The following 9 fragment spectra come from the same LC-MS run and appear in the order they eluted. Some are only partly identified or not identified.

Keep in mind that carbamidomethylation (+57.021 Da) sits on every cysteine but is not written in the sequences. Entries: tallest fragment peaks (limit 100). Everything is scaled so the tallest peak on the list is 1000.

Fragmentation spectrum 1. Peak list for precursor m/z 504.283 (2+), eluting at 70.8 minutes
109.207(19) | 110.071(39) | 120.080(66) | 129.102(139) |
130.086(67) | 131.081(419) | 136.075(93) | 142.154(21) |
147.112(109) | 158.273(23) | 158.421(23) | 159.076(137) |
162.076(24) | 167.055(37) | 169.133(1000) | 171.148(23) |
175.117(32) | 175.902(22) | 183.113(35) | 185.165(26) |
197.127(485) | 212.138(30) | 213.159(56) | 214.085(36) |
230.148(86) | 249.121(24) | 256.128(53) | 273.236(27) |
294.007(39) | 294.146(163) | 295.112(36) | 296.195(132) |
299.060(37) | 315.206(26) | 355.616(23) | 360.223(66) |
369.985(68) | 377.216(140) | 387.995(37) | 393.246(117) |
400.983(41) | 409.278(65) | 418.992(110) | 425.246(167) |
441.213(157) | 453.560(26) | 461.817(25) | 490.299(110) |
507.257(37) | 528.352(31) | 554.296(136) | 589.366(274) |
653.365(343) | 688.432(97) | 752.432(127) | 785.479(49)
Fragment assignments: Imm-F 120.080; y(1)-H2O 129.102; y(1)-NH3 130.086; a(2) 131.081; y(1) 147.112; b(2) 159.076; y(2)-CH4SO 230.148; b(3) 256.128; y(2) 294.146; PVV internal 296.195; VLF internal 360.223; y(3)-CH4SO 377.216; y(7)-CH4SO²⁺ 393.246; PVVL internal 409.278; y(7)²⁺ 425.246; y(3) 441.213; y(4)-CH4SO 490.299; VLFM(+15.99) internal 507.257; y(4) 554.296; y(5)-CH4SO 589.366; y(5) 653.365; y(6)-CH4SO 688.432; y(6) 752.432
Hits:
1. SAPVVLFM(+15.99)K - 99%
Elemental formula: C47H78N10O12S | Observed mass: 1006.551 Da

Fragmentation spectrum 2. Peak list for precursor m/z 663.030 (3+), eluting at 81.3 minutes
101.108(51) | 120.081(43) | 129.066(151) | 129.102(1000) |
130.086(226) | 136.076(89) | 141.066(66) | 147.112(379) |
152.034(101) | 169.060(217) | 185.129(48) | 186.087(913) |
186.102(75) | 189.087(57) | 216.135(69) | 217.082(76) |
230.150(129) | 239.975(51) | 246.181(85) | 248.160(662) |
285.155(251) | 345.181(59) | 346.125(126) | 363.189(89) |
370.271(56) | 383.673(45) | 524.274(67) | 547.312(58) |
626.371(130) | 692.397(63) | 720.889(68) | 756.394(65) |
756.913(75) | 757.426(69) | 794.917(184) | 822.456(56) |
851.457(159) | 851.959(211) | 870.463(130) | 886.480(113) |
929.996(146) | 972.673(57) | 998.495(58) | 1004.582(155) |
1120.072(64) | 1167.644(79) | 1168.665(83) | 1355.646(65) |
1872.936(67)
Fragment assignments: a(1) 101.108; y(1)-H2O 129.102; y(1)-NH3 130.086; Imm-Y 136.076; y(1) 147.112; b(2) 216.135; y(2)-H2O 230.150; y(2) 248.160; b(3) 345.181; SEE internal 346.125; y(3) 363.189; y(5) 547.312; y(12)²⁺ 626.371; b(13)²⁺ 720.889; y(14)²⁺ 757.426; b(16)²⁺ 870.463; y(16)²⁺ 886.480; y(17)²⁺ 929.996
Hits:
1. KSEEVYPGRPLAIALDTK - 99%
Elemental formula: C89H147N23O28 | Observed mass: 1986.068 Da

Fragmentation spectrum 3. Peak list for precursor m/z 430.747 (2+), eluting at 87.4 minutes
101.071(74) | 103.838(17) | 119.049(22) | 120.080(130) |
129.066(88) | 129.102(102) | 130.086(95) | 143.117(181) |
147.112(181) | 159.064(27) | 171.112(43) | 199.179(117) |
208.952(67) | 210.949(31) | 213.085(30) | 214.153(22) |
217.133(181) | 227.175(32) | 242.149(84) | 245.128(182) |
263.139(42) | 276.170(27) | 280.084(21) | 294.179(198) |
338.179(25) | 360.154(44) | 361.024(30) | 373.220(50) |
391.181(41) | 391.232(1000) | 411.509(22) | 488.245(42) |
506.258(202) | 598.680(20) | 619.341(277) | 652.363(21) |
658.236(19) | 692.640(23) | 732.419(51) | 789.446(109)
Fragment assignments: a(2) 101.071; Imm-F 120.080; b(2) 129.066; y(1)-H2O 129.102; y(1)-NH3 130.086; GI-CO internal 143.117; y(1) 147.112; GI internal 171.112; II-CO internal 199.179; DP internal 213.085; a(3) 214.153; PF-CO internal 217.133; II internal 227.175; b(3) 242.149; PF internal 245.128; y(2)-H2O 276.170; y(2) 294.179; DPF internal 360.154; y(3)-H2O 373.220; y(3) 391.232; y(4)-H2O 488.245; y(4) 506.258; y(5) 619.341; y(6) 732.419; y(7) 789.446
Hits:
1. AGIIDPFK - 99%
Elemental formula: C41H65N9O11 | Observed mass: 859.479 Da

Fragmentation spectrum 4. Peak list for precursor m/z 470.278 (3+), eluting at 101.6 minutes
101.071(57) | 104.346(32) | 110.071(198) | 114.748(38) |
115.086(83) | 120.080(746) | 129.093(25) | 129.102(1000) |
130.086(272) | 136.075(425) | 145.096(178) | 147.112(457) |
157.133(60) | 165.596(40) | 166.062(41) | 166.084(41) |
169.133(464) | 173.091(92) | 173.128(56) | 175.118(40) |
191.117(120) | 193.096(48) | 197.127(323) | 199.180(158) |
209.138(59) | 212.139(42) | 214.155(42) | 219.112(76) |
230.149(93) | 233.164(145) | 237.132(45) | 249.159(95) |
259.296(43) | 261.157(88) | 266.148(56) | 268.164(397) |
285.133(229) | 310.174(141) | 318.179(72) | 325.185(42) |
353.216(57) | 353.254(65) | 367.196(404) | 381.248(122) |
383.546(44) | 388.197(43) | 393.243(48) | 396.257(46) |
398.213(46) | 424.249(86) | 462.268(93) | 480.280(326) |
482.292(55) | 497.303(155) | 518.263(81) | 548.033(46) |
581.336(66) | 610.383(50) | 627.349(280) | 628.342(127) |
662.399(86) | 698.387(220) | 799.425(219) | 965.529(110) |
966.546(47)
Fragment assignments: Imm-F 120.080; y(1)-H2O 129.102; y(1)-NH3 130.086; Imm-Y 136.075; TA-CO internal 145.096; y(1) 147.112; PV-CO internal 169.133; TA internal 173.091; AF-CO internal 191.117; PV internal 197.127; b(2)-H2O 212.139; AF internal 219.112; b(2) 230.149; FL-CO internal 233.164; b(5)²⁺ 249.159; FL internal 261.157; PVA internal 268.164; y(2) 310.174; FLG internal 318.179; y(3) 367.196; PVAL internal 381.248; KPVA internal 396.257; y(4)-H2O 462.268; y(4) 480.280; PVALT internal 482.292; b(5) 497.303; y(11)-H2O²⁺ 581.336; b(6) 610.383; y(5) 627.349; y(6) 698.387; y(7) 799.425; y(9)-H2O 965.529
Hits:
1. TKPVALTAFLGYK - 99%
Elemental formula: C68H109N15O17 | Observed mass: 1407.812 Da

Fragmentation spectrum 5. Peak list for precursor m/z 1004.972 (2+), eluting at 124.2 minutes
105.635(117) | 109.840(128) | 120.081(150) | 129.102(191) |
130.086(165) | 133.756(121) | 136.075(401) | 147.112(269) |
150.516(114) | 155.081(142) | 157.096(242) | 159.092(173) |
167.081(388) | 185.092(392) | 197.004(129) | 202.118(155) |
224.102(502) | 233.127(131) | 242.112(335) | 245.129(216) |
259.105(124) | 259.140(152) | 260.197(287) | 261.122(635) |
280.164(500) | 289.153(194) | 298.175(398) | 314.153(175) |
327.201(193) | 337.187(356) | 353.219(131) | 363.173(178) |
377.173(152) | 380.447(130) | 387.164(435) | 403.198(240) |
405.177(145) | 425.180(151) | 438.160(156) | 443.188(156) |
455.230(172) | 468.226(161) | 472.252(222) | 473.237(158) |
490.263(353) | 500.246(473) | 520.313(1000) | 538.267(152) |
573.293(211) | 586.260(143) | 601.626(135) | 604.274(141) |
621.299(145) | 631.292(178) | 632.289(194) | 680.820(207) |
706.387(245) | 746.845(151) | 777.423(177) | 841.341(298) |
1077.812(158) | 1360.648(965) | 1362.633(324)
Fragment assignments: y(1)-H2O 129.102; y(1)-NH3 130.086; Imm-Y 136.075; y(1) 147.112; Imm-W 159.092; GPS-H2O internal 224.102; GPS internal 242.112; y(2) 260.197; PSL-H2O internal 280.164; PSL internal 298.175; b(4)-H2O 387.164; b(4) 405.177; b(5)-H2O 500.246; y(4) 520.313; b(6)-H2O 631.292; y(11)²⁺ 632.289; y(12)²⁺ 680.820; y(5) 706.387; y(6) 777.423; y(12) 1360.648
Hits:
1. YGPSLMPGGNEEAWPYIK - 90%
Elemental formula: C93H133N21O27S | Observed mass: 2007.929 Da

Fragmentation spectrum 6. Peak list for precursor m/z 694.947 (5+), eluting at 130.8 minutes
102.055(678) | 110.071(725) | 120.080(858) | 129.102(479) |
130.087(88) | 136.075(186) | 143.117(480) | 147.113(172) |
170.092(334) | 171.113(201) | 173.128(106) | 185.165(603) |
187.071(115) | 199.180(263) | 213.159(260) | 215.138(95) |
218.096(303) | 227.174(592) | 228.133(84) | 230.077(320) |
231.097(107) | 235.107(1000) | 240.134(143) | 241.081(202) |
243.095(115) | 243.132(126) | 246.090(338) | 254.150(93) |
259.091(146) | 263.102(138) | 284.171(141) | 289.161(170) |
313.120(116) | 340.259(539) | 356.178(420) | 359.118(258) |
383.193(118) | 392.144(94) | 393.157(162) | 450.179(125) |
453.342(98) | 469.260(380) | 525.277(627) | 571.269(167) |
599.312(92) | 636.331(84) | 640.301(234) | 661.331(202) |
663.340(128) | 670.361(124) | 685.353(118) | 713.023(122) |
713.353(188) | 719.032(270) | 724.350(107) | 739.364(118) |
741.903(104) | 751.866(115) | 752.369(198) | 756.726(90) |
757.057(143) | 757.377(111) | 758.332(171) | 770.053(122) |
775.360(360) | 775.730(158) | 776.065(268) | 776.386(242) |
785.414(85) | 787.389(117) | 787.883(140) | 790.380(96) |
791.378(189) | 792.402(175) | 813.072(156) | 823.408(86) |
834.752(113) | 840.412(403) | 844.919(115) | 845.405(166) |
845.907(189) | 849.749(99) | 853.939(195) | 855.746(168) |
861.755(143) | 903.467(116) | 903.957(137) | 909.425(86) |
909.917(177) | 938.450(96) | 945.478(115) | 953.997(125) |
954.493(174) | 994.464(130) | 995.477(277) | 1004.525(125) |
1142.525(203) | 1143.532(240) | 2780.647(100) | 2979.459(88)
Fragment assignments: Imm-E 102.055; Imm-H 110.071; Imm-F 120.080; y(1)-H2O 129.102; y(1)-NH3 130.087; y(1) 147.113; a(2) 185.165; b(2) 213.159; y(2) 284.171; NDE internal 359.118; DEF internal 392.144; y(5) 525.277; b(5) 571.269; y(11)²⁺ 599.312; y(18)³⁺ 636.331; y(6) 640.301; y(13)²⁺ 685.353; y(20)³⁺ 719.032; y(7) 739.364; y(14)²⁺ 741.903; y(21)³⁺ 756.726; y(21)³⁺ 13C 757.057; b(7)-NH3 758.332; b(7) 775.360; y(22)³⁺ 775.730; y(22)³⁺ 13C 776.065; y(15)²⁺ 785.414; y(8) 840.412; y(16)²⁺ 853.939; y(24)³⁺ 861.755; y(17)²⁺ 903.467; y(18)-NH3²⁺ 945.478; y(18)²⁺ 953.997; y(18)²⁺ 13C 954.493; y(19)²⁺ 1004.525
Hits:
1. VINDEFGIEEGLM(+15.99)TTVHSITATQKTVDGPSHK - 99%
Elemental formula: C149H240N40O53S | Observed mass: 3469.699 Da

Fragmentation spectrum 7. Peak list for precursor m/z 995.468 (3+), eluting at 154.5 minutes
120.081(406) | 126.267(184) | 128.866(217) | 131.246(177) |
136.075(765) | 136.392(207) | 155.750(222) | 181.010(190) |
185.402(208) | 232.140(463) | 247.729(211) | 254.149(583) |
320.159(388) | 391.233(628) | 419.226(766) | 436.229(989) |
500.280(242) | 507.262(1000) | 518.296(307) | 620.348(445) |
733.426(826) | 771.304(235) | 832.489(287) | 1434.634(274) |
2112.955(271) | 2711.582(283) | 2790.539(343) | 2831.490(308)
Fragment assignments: Imm-F 120.081; Imm-Y 136.075; y(2) 232.140; b(3)-H2O 254.149; TAF internal 320.159; a(4) 391.233; b(4) 419.226; y(4) 436.229; b(5)-H2O 500.280; y(5) 507.262; b(5) 518.296; y(6) 620.348; y(7) 733.426; y(8) 832.489; b(13)-NH3 1434.634
Hits:
1. VTAFVPNDGCLNYVDENDEVLLAGFGR - 90%
Elemental formula: C131H198N34O44S | Observed mass: 2983.382 Da

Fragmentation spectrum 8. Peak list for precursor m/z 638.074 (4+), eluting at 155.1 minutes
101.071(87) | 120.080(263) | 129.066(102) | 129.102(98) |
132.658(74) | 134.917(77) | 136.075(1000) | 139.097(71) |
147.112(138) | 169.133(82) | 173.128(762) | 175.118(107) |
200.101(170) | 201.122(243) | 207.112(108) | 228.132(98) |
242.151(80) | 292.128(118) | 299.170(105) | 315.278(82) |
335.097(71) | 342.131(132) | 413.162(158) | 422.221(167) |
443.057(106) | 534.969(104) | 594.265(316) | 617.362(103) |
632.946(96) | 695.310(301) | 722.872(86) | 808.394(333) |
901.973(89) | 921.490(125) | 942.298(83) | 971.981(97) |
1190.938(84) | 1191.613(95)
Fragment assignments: Imm-Q 101.071; GA internal 129.066; y(1)-H2O 129.102; Imm-Y 136.075; y(1) 147.112; a(2) 173.128; QA internal 200.101; b(2) 201.122; IN internal 228.132; AYG internal 292.128; AVQ internal 299.170; PDEA internal 413.162; y(4) 422.221; y(6) 594.265; y(7) 695.310; y(8) 808.394; y(9) 921.490; y(12) 1191.613
Hits:
1. SINPDEAVAYGAAVQAAILTGDTSSK - 90%
Elemental formula: C109H177N29O41 | Observed mass: 2548.267 Da

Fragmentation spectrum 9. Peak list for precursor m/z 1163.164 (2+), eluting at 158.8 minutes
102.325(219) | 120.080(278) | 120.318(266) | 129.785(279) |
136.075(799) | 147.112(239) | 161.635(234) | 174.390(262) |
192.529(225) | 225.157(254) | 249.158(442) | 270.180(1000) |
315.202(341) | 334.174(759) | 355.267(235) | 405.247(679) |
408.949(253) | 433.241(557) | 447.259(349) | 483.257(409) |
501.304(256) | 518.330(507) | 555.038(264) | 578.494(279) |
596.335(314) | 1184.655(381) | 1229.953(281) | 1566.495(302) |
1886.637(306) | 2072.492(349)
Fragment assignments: Imm-Y 136.075; y(1) 147.112; b(3) 270.180; y(3) 315.202; GLY internal 334.174; a(4) 405.247; b(4) 433.241; GLYI internal 447.259; PGGTAV internal 483.257; y(12) 1184.655
Hits:
1. VGLYIPGGTAVLPSTALMLGVPAK - 60%
2. anything else - 40%
Observed mass: 2324.313 Da

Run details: Species sampled: Saccharomycopsis capsularis. The peptides result from digestion with trypsin. Precursors were fragmented using HCD; instrument: Q Exactive.